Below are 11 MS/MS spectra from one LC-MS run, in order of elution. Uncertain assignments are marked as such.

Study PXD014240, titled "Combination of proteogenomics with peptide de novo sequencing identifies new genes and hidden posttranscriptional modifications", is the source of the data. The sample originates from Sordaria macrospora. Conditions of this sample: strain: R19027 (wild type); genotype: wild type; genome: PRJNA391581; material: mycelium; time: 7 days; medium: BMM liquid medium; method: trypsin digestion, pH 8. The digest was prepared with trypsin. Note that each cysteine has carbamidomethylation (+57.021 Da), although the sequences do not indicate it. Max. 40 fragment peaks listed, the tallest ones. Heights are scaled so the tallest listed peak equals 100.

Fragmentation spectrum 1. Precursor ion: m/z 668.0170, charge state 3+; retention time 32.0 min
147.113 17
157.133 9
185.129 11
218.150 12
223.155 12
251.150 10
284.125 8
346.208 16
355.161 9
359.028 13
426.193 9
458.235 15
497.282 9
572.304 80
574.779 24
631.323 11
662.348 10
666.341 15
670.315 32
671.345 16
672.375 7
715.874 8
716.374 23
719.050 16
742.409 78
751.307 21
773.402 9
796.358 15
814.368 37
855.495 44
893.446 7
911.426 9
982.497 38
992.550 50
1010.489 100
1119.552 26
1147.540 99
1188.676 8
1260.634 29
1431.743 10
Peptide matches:
#1 ARTEPN(+0.98)GSPVHIAVPEGAAK (prob. 0.98)
Molecular formula: C86H140N26O29 | Calculated monoisotopic mass: 2001.0280 Da | Mass error: +0.6 ppm | Share of listed intensity explained: 82%
Explained peaks: 147.113 (y1), 218.150 (y2), 346.208 (y4), 572.304 (y6), 742.409 (y8), 855.495 (y9), 992.550 (y10), 1188.676 (y12), 458.235 (b4), 670.315 (b6), 814.368 (b8), 911.426 (b9), 1010.489 (b10), 1147.540 (b11), 1260.634 (b12), 666.341 (b13^2+), 715.874 (b14^2+), 796.358 (b8-18), 982.497 (a10), 1119.552 (a11), 662.348 (parent-17^3+), 157.133 (IA-28 internal), 185.129 (IA internal), 223.155 (HI-28 internal), 251.150 (HI internal), 284.125 (PEG internal), 355.161 (PEGA internal)

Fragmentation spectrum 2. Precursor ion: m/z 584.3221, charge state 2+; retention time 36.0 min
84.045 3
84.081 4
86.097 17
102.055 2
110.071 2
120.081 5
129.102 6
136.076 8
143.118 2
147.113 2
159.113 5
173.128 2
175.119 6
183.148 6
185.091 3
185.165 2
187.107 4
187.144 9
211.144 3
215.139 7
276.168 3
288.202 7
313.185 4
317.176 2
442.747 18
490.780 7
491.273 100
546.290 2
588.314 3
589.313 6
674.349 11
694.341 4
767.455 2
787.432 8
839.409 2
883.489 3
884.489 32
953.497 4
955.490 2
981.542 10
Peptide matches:
#1 VSPPIQEQ(+0.98)LR (prob. 0.95)
Molecular formula: C51H86N14O17 | Calculated monoisotopic mass: 1166.6295 Da | Mass error: +0.1 ppm | Share of listed intensity explained: 73%
Explained peaks: 175.119 (y1), 288.202 (y2), 546.290 (y4), 674.349 (y5), 787.432 (y6), 884.489 (y7), 442.747 (y7^2+), 981.542 (y8), 491.273 (y8^2+), 187.107 (b2), 159.113 (a2), 183.148 (PI-28 internal), 185.091 (SP internal), 211.144 (PI internal), 694.341 (PPIQEQ(+0.98) internal), 84.045 (E-18 immonium), 86.097 (L/I immonium), 102.055 (E immonium)

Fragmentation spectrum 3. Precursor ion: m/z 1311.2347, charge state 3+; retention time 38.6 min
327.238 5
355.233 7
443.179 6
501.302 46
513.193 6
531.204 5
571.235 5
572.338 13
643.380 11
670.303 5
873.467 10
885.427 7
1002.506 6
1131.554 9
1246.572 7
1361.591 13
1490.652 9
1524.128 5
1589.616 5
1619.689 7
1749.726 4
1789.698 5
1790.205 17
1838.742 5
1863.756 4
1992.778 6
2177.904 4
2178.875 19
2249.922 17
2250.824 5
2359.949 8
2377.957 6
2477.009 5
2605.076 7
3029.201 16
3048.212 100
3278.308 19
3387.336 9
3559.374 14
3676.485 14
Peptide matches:
#1 AAIVN(+0.98)GQTEPTEDQVQAGEEDEEEDDEETEAAPKEK (prob. 0.90)
#2 AAIVNGQ(+0.98)TEPTEDQVQAGEEDEEEDDEETEAAPKEK (prob. 0.05)
Localization is not certain.
Molecular formula: C159H247N41O75 | Calculated monoisotopic mass: 3930.6774 Da | Mass error: +1.2 ppm | Share of listed intensity explained: 60%
Explained peaks (top candidate): 501.302 (y4), 572.338 (y5), 643.380 (y6), 873.467 (y8), 1002.506 (y9), 1131.554 (y10), 1246.572 (y11), 1361.591 (y12), 1490.652 (y13), 1619.689 (y14), 1863.756 (y16), 1992.778 (y17), 2178.875 (y19), 2249.922 (y20), 2377.957 (y21), 2477.009 (y22), 2605.076 (y23), 1524.128 (y27^2+), 3676.485 (y33), 1838.742 (y33^2+), 355.233 (b4), 885.427 (b9), 2359.949 (y21-18), 3029.201 (y27-18), 3387.336 (y30-18), 327.238 (a4), 571.235 (PTEDQ internal), 670.303 (PTEDQV internal)

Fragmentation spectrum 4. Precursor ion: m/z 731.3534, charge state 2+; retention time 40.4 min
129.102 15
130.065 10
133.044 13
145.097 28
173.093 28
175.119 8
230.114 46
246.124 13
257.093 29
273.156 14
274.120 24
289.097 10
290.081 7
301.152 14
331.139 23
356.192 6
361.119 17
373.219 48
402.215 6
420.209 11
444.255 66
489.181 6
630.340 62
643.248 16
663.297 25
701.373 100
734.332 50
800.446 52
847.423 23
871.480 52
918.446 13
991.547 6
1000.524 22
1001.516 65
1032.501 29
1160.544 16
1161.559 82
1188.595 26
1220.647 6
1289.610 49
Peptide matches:
#1 TAGACEAVAWAPTR selected as M+1 (prob. 0.99)
Molecular formula: C62H97N19O20S | Calculated monoisotopic mass: 1459.6878 Da | Share of listed intensity explained: 55%
Explained peaks: 175.119 (y1), 373.219 (y3), 444.255 (y4), 630.340 (y5), 701.373 (y6), 800.446 (y7), 871.480 (y8), 1000.524 (y9), 1160.544 (y10), 173.093 (b2), 230.114 (b3), 301.152 (b4), 356.192 (y3-17), 643.248 (b7-18), 145.097 (a2), 273.156 (a4), 289.097 (GAC internal), 290.081 (CE internal), 361.119 (ACE internal), 133.044 (C(cam) immonium)

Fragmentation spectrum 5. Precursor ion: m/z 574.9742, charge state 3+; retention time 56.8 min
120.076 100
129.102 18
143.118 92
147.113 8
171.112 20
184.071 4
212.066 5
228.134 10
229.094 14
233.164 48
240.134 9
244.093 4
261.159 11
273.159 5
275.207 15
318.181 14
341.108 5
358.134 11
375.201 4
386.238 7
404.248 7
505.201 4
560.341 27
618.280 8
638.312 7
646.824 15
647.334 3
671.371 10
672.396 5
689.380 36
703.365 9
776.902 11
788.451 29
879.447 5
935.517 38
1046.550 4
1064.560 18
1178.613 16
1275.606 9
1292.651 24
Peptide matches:
#1 GLFINNEFVEGVEKK (prob. 0.99)
Molecular formula: C79H123N19O24 | Calculated monoisotopic mass: 1721.8988 Da | Mass error: +1.1 ppm | Share of listed intensity explained: 77%
Explained peaks: 147.113 (y1), 275.207 (y2), 404.248 (y3), 560.341 (y5), 689.380 (y6), 788.451 (y7), 935.517 (y8), 1064.560 (y9), 1178.613 (y10), 1292.651 (y11), 646.824 (y11^2+), 703.365 (y12^2+), 776.902 (y13^2+), 171.112 (b2), 318.181 (b3), 129.102 (y1-18), 386.238 (y3-18), 671.371 (y6-18), 1046.550 (y9-18), 638.312 (y11-17^2+), 143.118 (a2), 228.134 (IN internal), 229.094 (NN internal), 233.164 (LF-28 internal), 244.093 (NE internal), 261.159 (LF internal), 358.134 (NNE internal), 375.201 (FIN internal), 505.201 (NNEF internal)

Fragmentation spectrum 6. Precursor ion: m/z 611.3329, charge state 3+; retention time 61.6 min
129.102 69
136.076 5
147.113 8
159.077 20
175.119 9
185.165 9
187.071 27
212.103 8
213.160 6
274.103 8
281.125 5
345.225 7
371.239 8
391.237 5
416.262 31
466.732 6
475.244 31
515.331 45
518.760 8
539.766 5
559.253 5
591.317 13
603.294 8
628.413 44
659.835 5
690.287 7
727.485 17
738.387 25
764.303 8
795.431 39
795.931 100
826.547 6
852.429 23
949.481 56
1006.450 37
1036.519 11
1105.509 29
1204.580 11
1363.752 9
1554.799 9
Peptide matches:
#1 GGKPETLEGDVVLVAIGR and a sodium ion in place of a proton (+21.982 Da), position not fixed by the fragments (prob. 0.90)
Explained peaks: 175.119 (y1), 345.225 (y3), 416.262 (y4), 515.331 (y5), 628.413 (y6), 727.485 (y7), 826.547 (y8), 1363.752 (y13), 795.431 (y15^2+), 1006.450 (b10), 1105.509 (b11), 1204.580 (b12), 738.387 (y14-17^2+)

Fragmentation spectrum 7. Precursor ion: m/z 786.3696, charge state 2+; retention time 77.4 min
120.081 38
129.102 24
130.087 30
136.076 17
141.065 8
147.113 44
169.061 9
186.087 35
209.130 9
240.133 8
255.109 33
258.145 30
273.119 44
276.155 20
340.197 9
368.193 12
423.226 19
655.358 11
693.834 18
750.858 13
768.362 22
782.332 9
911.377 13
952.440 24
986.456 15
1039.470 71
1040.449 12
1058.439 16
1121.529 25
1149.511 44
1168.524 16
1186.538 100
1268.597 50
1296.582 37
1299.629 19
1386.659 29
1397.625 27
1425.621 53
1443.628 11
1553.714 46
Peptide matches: no confident match

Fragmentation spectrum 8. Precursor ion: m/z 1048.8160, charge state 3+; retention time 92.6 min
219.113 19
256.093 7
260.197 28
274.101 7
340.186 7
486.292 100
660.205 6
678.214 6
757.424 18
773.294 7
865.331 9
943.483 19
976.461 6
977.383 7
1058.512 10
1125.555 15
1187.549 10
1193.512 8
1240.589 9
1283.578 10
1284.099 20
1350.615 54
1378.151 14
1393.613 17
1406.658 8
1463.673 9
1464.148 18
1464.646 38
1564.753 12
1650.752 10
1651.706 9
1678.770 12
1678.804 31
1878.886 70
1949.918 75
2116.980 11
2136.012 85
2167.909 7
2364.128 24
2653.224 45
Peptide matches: none found

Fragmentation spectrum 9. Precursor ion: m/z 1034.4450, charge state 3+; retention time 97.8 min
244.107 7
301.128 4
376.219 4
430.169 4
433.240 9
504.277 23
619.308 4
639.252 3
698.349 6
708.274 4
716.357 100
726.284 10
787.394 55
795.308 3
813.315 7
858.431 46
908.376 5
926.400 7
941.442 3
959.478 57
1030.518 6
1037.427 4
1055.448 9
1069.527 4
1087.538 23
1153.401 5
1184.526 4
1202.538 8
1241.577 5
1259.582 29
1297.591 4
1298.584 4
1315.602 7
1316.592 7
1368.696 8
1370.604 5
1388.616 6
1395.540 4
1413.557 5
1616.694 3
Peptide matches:
#1 GWGDS(+79.97)PGSSIEFLGGWEGDGATAAPDAGGTAK (prob. 0.80)
#2 GWGDSPGS(+79.97)SIEFLGGWEGDGATAAPDAGGTAK (prob. 0.10)
#3 GWGDSPGSS(+79.97)IEFLGGWEGDGATAAPDAGGTAK (prob. 0.05)
Localization is not certain.
Explained peaks (top candidate): 376.219 (y4), 433.240 (y5), 504.277 (y6), 619.308 (y7), 716.357 (y8), 787.394 (y9), 858.431 (y10), 959.478 (y11), 1030.518 (y12), 1087.538 (y13), 1259.582 (y15), 1388.616 (y16), 244.107 (b2), 301.128 (b3), 698.349 (y8-18), 1069.527 (y13-18), 1241.577 (y15-18), 1370.604 (y16-18), 639.252 (b7-98), 726.284 (b8-98), 813.315 (b9-98), 926.400 (b10-98), 1055.448 (b11-98), 1315.602 (b13-98), 430.169 (GGWE internal)

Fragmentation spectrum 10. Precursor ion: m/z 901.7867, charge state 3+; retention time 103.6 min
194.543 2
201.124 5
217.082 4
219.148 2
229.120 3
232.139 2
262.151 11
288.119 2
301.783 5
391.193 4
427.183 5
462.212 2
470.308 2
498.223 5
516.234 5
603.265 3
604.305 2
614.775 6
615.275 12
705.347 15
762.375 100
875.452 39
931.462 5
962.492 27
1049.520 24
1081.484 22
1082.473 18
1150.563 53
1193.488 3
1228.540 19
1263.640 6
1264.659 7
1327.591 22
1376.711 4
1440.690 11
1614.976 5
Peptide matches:
#1 EVTDASQN(-17.03)GPVFVLLTSSLGTNVESR (prob. 0.60)
#2 EVTDASQ(-17.03)NGPVFVLLTSSLGTNVESR (prob. 0.10)
#3 something else (prob. 0.30)
Localization is not certain.
Explained peaks (top candidate): 262.151 (y2), 391.193 (y3), 604.305 (y5), 705.347 (y6), 762.375 (y7), 875.452 (y8), 962.492 (y9), 1049.520 (y10), 1150.563 (y11), 1263.640 (y12), 1376.711 (y13), 229.120 (b2), 516.234 (b5), 603.265 (b6), 1081.484 (b11), 1228.540 (b12), 1327.591 (b13), 1440.690 (b14), 427.183 (b4-18), 498.223 (b5-18), 201.124 (a2), 217.082 (TD internal), 288.119 (TDA internal)

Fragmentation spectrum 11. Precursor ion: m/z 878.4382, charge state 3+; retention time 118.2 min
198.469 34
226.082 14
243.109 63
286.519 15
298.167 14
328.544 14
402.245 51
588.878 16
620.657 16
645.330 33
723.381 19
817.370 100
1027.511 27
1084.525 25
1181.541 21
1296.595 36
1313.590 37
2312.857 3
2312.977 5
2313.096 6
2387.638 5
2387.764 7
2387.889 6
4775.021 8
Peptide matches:
#1 NQLEPFFAFLIDNGPLGDQN(+0.98)GAVR (prob. 0.90)
Molecular formula: C119H177N31O37 | Calculated monoisotopic mass: 2632.2922 Da | Mass error: +0.2 ppm | Share of listed intensity explained: 74%
Explained peaks: 402.245 (y4), 645.330 (y6), 817.370 (y8), 1027.511 (y10), 1084.525 (y11), 1313.590 (y13), 243.109 (b2), 1181.541 (y12-17), 1296.595 (y13-17), 226.082 (b2-17), 723.381 (PFFAFL internal)